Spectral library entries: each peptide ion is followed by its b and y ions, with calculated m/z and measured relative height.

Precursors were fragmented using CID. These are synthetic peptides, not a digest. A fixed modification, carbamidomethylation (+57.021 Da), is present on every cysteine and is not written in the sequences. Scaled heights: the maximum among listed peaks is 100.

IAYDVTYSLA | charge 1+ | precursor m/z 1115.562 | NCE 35
463.219	2	b4+
554.282	4	y5+
562.287	6	b5+
653.350	2	y6+
663.335	11	b6+
826.398	37	b7+
913.430	30	b8+
931.441	4	y8+
1002.478	1	y9+
1026.514	100	b9+

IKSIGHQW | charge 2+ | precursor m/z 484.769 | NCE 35
205.097	9	y1+
242.186	22	b2+
318.695	1	b6++
329.218	5	b3+
333.156	10	y2+
382.724	19	b7++
428.227	25	y7++
442.302	5	b4+
470.215	9	y3+
499.324	1	b5+
527.236	14	y4+
636.383	17	b6+
640.320	10	y5+
727.352	100	y6+
764.441	13	b7+
855.447	3	y7+